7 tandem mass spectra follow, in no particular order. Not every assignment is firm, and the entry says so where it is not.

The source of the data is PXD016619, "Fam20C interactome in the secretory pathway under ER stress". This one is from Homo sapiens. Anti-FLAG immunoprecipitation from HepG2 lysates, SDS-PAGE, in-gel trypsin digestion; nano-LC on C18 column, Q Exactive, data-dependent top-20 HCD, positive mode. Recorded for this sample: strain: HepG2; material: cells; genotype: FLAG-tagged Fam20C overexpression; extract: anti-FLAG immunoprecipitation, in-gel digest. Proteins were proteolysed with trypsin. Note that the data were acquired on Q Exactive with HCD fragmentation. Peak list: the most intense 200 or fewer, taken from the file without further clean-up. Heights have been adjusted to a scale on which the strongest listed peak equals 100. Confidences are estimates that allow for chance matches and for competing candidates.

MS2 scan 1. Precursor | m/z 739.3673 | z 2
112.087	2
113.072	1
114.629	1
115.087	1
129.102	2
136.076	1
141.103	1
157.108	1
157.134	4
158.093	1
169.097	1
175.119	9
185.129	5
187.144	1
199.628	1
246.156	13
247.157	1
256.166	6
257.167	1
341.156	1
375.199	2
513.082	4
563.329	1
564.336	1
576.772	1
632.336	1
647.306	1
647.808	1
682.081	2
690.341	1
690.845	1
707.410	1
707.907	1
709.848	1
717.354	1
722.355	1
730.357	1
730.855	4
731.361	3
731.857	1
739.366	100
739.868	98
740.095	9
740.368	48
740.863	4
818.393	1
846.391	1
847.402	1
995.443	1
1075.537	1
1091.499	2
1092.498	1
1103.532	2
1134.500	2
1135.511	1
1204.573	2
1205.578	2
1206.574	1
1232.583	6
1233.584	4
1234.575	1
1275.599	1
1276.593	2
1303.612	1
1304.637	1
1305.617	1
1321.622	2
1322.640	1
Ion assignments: 175.119 = y1 | 246.156 = y2 | 375.199 = y3 | 632.336 = y5 | 647.306 = y12 2+ | 185.129 = b2 | 256.166 = b3 | 717.354 = b8 | 846.391 = b9 | 1103.532 = b11 | 1232.583 = b12 | 1303.612 = b13 | 157.108 = y1-H2O | 158.093 = y1-NH3 | 1134.500 = y10-NH3 | 1275.599 = y12-H2O | 157.134 = a2 | 1075.537 = a11 | 730.357 = precursor-H2O 2+ | 730.855 = precursor-NH3 2+ | 739.366 = precursor 2+ | 141.103 = AP-CO internal | 169.097 = AP internal | 112.087 = imm. R-NH3 | 247.157 = y2 iso1 | 257.167 = b3 iso1 | 647.808 = y12 2+ iso1 | 731.361 = precursor-NH3 2+ iso1 | 731.857 = precursor-NH3 2+ iso2 | 739.868 = precursor 2+ iso1 | 740.368 = precursor 2+ iso2 | 740.863 = precursor 2+ iso3 | 847.402 = b9 iso1 | 1135.511 = y10-NH3 iso1 | 1233.584 = b12 iso1
Best candidate: ALAAPAAEEKEEAR, carrying a sodium ion in place of a proton (+21.982 Da) at an undetermined site (confidence 90%)
Species: Homo sapiens

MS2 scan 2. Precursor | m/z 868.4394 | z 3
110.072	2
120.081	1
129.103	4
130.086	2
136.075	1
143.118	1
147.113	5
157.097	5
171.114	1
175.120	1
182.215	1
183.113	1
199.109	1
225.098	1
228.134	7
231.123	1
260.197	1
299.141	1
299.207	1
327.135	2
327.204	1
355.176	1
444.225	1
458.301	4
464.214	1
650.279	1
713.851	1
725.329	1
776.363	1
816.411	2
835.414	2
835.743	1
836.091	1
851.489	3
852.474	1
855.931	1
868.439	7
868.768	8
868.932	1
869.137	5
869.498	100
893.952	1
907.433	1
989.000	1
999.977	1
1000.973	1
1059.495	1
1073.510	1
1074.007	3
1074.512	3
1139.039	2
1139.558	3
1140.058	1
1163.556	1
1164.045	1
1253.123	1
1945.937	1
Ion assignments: 147.113 = y1 | 260.197 = y2 | 458.301 = y4 | 1139.039 = y21 2+ | 816.411 = y23 3+ | 835.414 = y24 3+ | 157.097 = b2 | 228.134 = b3 | 327.204 = b4 | 464.214 = b5 | 650.279 = b7 | 907.433 = b18 2+ | 999.977 = b20 2+ | 1073.510 = b21 2+ | 130.086 = y1-NH3 | 1163.556 = b23-H2O 2+ | 129.103 = a2 | 299.207 = a4 | 868.439 = precursor 3+ | 143.118 = AV-CO internal | 171.114 = AV internal | 199.109 = PT internal | 225.098 = HS internal | 110.072 = imm. H | 120.081 = imm. F | 136.075 = imm. Y | 835.743 = y24 3+ iso1 | 868.768 = precursor 3+ iso1
Best candidate: VGAVDADKHHSLGGQYGVQGFPTIK with a sodium ion in place of a proton (+21.982 Da) (unlocalised) (confidence 40%); or anything else (confidence 60%)

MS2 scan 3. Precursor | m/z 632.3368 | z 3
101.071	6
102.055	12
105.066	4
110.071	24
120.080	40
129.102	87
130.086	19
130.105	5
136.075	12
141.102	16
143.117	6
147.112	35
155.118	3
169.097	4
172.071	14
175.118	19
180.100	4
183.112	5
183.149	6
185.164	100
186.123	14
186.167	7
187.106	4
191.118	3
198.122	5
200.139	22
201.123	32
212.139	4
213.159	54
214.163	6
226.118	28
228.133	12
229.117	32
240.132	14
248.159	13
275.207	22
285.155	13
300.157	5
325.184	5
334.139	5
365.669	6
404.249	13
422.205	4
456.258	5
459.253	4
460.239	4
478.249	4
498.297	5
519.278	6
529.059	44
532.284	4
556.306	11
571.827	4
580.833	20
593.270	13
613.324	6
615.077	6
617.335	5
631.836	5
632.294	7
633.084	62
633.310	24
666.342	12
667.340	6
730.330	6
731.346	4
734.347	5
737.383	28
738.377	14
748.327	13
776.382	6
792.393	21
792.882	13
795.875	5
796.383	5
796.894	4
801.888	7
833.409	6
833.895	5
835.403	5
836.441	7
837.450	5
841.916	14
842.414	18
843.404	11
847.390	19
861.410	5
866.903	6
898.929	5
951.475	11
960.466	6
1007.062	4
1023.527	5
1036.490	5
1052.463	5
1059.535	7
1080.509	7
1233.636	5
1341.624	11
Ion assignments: 147.112 = y1 | 275.207 = y2 | 404.249 = y3 | 519.278 = y4 | 666.342 = y5 | 737.383 = y6 | 836.441 = y7 | 951.475 = y8 | 1080.509 = y9 | 1341.624 = y11 | 792.393 = y13 2+ | 841.916 = y14 2+ | 213.159 = b2 | 1059.535 = b9 | 129.102 = y1-H2O | 130.086 = y1-NH3 | 833.409 = y14-NH3 2+ | 801.888 = b14-H2O 2+ | 185.164 = a2 | 334.139 = AFD internal | 102.055 = imm. E | 120.080 = imm. F | 130.105 = y1-H2O iso1 | 186.167 = a2 iso1 | 214.163 = b2 iso1 | 667.340 = y5 iso1 | 837.450 = y7 iso1 | 842.414 = y14 2+ iso1
Best candidate: VLVGK[Carbamidomethyl]NFEDVAFDEKK (confidence 70%); or anything else (confidence 30%)

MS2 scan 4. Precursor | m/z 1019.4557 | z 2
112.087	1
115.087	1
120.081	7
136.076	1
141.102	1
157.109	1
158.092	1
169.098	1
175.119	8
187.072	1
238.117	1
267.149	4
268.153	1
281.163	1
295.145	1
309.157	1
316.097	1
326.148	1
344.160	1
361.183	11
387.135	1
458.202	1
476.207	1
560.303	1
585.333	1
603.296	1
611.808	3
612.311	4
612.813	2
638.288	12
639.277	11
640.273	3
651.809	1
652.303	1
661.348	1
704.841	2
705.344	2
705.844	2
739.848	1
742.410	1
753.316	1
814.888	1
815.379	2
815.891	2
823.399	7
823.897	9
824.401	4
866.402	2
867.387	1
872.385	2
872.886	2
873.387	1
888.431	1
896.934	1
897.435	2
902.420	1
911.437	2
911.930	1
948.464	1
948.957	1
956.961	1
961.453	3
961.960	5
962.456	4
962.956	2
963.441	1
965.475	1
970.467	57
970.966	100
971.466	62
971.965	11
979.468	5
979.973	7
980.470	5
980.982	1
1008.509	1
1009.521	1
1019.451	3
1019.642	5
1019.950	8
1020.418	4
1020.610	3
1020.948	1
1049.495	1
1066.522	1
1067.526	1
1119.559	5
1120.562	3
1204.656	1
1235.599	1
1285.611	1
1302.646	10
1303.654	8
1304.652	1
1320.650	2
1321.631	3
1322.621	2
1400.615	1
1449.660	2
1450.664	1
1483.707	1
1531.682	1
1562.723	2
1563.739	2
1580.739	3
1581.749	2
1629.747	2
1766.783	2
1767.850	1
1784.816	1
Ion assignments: 175.119 = y1 | 361.183 = y3 | 638.288 = y5 | 753.316 = y6 | 866.402 = y7 | 965.475 = y8 | 1066.522 = y9 | 611.808 = y10 2+ | 704.841 = y12 2+ | 872.385 = y15 2+ | 295.145 = b2 | 1285.611 = b11 | 1400.615 = b12 | 157.109 = y1-H2O | 158.092 = y1-NH3 | 344.160 = y3-NH3 | 458.202 = y4-NH3 | 1049.495 = y9-NH3 | 823.399 = y15-H3PO4 2+ | 896.934 = y16-H3PO4 2+ | 603.296 = b6-H3PO4 | 1302.646 = b12-H3PO4 | 267.149 = a2 | 970.467 = precursor-H3PO4 2+ | 1019.451 = precursor 2+ | 141.102 = PA-CO internal | 169.098 = PA internal | 187.072 = AD internal | 112.087 = imm. R-NH3 | 120.081 = imm. F | 136.076 = imm. Y | 268.153 = a2 iso1 | 612.311 = y10 2+ iso1 | 612.813 = y10 2+ iso2 | 705.344 = y12 2+ iso1 | 705.844 = y12 2+ iso2 | 823.897 = y15-H3PO4 2+ iso1 | 824.401 = y15-H3PO4 2+ iso2 | 872.886 = y15 2+ iso1 | 873.387 = y15 2+ iso2 | 970.966 = precursor-H3PO4 2+ iso1 | 971.466 = precursor-H3PO4 2+ iso2 | 971.965 = precursor-H3PO4 2+ iso3 | 1067.526 = y9 iso1 | 1303.654 = b12-H3PO4 iso1 | 1304.652 = b12-H3PO4 iso2
Best candidate: FFPAS[Phospho]ADRTVIDYNGER (confidence 85%); or anything else (confidence 15%)
Theoretical neutral mass: 2036.8993 Da
Explained intensity: 74%
Backbone bonds with an ion: 10 of 16
Species: Homo sapiens
Residues the ladder does not order: P3-S5, A6-D7, Y13-N14, G15-E16

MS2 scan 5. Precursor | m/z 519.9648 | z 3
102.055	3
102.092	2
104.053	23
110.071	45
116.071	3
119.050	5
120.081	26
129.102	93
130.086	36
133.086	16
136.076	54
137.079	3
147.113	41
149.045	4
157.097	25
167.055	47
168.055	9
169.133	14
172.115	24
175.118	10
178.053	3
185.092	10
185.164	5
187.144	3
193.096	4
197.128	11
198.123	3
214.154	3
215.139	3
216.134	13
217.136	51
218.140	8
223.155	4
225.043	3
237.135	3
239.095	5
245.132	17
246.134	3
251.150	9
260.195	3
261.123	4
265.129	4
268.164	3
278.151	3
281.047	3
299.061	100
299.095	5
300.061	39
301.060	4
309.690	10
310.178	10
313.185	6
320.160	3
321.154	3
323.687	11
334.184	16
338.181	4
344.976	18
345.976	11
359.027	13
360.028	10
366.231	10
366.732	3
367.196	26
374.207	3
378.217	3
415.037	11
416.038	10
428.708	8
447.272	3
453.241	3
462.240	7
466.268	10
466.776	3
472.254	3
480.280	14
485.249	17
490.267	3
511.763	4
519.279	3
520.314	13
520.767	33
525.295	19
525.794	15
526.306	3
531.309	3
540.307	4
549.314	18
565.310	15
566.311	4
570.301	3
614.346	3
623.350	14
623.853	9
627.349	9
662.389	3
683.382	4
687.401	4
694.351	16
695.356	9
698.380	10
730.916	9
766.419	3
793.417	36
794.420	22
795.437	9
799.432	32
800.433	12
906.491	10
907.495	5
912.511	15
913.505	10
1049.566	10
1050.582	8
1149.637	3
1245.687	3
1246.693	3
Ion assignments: 147.113 = y1 | 310.178 = y2 | 367.196 = y3 | 480.280 = y4 | 627.349 = y5 | 698.380 = y6 | 799.432 = y7 | 912.511 = y8 | 1049.566 = y9 | 525.295 = y9 2+ | 1245.687 = y11 | 623.350 = y11 2+ | 687.401 = y12 2+ | 730.916 = y13 2+ | 185.092 = b2 | 313.185 = b3 | 157.097 = b3 2+ | 323.687 = b6 2+ | 466.268 = b9 2+ | 129.102 = y1-H2O | 130.086 = y1-NH3 | 614.346 = y11-H2O 2+ | 320.160 = TAF internal | 334.184 = PVH internal | 447.272 = PVHL internal | 110.071 = imm. H | 120.081 = imm. F | 136.076 = imm. Y | 137.079 = imm. Y iso1 | 525.794 = y9 2+ iso1 | 623.853 = y11 2+ iso1 | 800.433 = y7 iso1 | 1246.693 = y11 iso1
Best candidate: PSKPVHLTAFLGYK (confidence 99%)
Theoretical neutral mass: 1556.8715 Da
Explained intensity: 41%
Backbone bonds with an ion: 12 of 13
Species: Homo sapiens
Termini: one end was not made by the enzyme
Residues the ladder does not order: P4-V5

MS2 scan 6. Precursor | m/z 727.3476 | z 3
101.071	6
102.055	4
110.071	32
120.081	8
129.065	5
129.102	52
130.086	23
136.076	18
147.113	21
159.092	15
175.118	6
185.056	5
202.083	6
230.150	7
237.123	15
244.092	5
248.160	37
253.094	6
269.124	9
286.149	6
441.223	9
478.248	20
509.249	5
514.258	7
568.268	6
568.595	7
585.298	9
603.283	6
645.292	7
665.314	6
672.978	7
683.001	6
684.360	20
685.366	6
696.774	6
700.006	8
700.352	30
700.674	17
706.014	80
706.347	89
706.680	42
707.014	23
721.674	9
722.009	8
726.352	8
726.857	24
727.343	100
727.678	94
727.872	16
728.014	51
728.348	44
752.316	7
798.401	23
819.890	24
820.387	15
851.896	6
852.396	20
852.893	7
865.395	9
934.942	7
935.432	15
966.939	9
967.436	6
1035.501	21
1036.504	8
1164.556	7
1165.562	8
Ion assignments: 147.113 = y1 | 248.160 = y2 | 478.248 = y4 | 752.316 = y6 | 865.395 = y7 | 1035.501 = y9 | 1164.556 = y10 | 286.149 = b2 | 514.258 = b4 | 585.298 = b5 | 684.360 = b6 | 798.401 = b7 | 851.896 = b15 2+ | 966.939 = b17 2+ | 129.102 = y1-H2O | 130.086 = y1-NH3 | 230.150 = y2-H2O | 509.249 = y9-H2O 2+ | 269.124 = b2-NH3 | 568.268 = b5-NH3 | 102.055 = a1 | 706.014 = precursor-CH4SO 3+ | 721.674 = precursor-NH3 3+ | 727.343 = precursor 3+ | 110.071 = imm. H | 685.366 = b6 iso1 | 706.347 = precursor-CH4SO 3+ iso1 | 706.680 = precursor-CH4SO 3+ iso2 | 707.014 = precursor-CH4SO 3+ iso3 | 722.009 = precursor-NH3 3+ iso1 | 727.678 = precursor 3+ iso1 | 728.014 = precursor 3+ iso2 | 728.348 = precursor 3+ iso3 | 967.436 = b17 2+ iso1 | 1036.504 = y9 iso1 | 1165.562 = y10 iso1
Best candidate: ERVEAVNM[Oxidation]AEGIIHDTETK plus a sodium ion in place of a proton (+21.982 Da), site not determined (confidence 90%)
Species: Homo sapiens

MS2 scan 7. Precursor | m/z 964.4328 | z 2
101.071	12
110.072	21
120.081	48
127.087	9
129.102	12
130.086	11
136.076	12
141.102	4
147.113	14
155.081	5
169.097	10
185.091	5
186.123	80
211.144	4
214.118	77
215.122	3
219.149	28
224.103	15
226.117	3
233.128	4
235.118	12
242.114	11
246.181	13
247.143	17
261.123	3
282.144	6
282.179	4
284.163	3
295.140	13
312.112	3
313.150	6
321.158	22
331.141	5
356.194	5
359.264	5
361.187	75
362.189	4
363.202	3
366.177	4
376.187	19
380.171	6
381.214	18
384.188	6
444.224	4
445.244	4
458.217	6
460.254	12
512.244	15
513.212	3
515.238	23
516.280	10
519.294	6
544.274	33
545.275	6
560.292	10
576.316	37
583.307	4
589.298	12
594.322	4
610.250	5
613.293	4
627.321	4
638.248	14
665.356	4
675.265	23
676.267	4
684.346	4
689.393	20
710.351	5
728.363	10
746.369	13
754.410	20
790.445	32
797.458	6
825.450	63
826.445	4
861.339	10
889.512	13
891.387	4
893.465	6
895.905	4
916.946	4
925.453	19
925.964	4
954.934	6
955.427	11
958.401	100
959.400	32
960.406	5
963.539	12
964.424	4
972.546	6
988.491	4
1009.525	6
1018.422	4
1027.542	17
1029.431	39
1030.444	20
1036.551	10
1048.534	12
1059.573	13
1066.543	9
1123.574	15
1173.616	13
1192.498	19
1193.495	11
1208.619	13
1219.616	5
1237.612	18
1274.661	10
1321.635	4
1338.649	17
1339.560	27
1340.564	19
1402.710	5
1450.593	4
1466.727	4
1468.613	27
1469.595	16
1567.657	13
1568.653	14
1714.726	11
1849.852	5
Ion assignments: 147.113 = y1 | 321.158 = y2 | 458.217 = y3 | 515.238 = y4 | 675.265 = y5 | 861.339 = y6 | 958.401 = y7 | 1029.431 = y8 | 1192.498 = y9 | 1339.560 = y10 | 1468.613 = y11 | 214.118 = b2 | 361.187 = b3 | 460.254 = b4 | 589.298 = b5 | 891.387 = b14 2+ | 129.102 = y1-H2O | 130.086 = y1-NH3 | 1450.593 = y11-H2O | 186.123 = a2 | 955.427 = precursor-H2O 2+ | 141.102 = AP-CO internal | 169.097 = AP internal | 219.149 = VF-CO internal | 247.143 = VF internal | 312.112 = HC[Propionamide] internal | 376.187 = FVE internal | 638.248 = PWC[Carbamidomethyl]GH internal | 110.072 = imm. H | 120.081 = imm. F | 136.076 = imm. Y | 215.122 = b2 iso1 | 362.189 = b3 iso1 | 676.267 = y5 iso1 | 959.400 = y7 iso1 | 960.406 = y7 iso2 | 1193.495 = y9 iso1 | 1340.564 = y10 iso1
Best candidate: NVFVEFYAPWC[Carbamidomethyl]GHC[Propionamide]K (confidence 90%)
Theoretical neutral mass: 1926.8545 Da
Explained intensity: 51%
Backbone bonds with an ion: 13 of 14
Species: Homo sapiens
Residues the ladder does not order: N1-V2